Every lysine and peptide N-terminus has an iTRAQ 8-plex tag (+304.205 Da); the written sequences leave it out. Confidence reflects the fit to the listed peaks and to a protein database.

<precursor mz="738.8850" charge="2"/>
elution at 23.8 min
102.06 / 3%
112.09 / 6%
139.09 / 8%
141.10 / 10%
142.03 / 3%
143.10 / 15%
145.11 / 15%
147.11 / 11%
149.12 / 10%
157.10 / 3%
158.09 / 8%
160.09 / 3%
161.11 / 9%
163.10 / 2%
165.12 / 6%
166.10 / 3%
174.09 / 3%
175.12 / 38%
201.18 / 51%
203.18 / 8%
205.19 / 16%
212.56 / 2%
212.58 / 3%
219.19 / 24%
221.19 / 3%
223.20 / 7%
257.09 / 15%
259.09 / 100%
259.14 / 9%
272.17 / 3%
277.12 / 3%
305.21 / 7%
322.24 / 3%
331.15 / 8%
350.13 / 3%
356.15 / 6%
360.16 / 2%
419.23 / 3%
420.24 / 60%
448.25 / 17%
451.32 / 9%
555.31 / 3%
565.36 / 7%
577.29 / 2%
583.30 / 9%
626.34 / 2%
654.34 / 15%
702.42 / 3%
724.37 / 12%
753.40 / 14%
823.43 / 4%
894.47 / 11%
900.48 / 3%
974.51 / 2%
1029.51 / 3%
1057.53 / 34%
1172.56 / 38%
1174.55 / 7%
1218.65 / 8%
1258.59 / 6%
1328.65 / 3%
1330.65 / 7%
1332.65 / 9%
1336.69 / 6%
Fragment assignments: 175.12 is y(1) +R, 448.25 is y(4) +TAT, 577.29 is y(5) +E, 724.37 is y(6) +F, 823.43 is y(7) +V, 894.47 is y(8) +A, 1057.53 is y(9) +Y, 420.24 is b(1) +D, 583.30 is b(2) +Y, 654.34 is b(3) +A, 753.40 is b(4) +V, 900.48 is b(5) +F, 1029.51 is b(6) +E, 158.09 is y(1)-NH3, 259.14 is y(2)-NH3, 555.31 is a(2), 626.34 is a(3), 102.06 is immonium E, 112.09 is immonium R-NH3, 305.21 is cleaved tag
Match: DYAVFETATR
Confidence: 0.99
Could also be: none
PTMs: only the fixed ones | Explained intensity: 36% | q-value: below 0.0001 | Species: Acanthochromis polyacanthus | Order taken from the database: T7-T9

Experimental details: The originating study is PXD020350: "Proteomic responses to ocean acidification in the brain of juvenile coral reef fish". The sample analysed here came from Acanthochromis polyacanthus. Experimental condition: material: whole brain; time: juvenile, 5 weeks old; extract: protein, tryptic peptides, SCX fractionated; mixed channels: control and elevated CO2 (short-term, long-term, inter-generational) for sensitive and tolerant parental phenotypes. Enzyme used for proteolysis: trypsin. Mass spectrometer used: Q Exactive HF.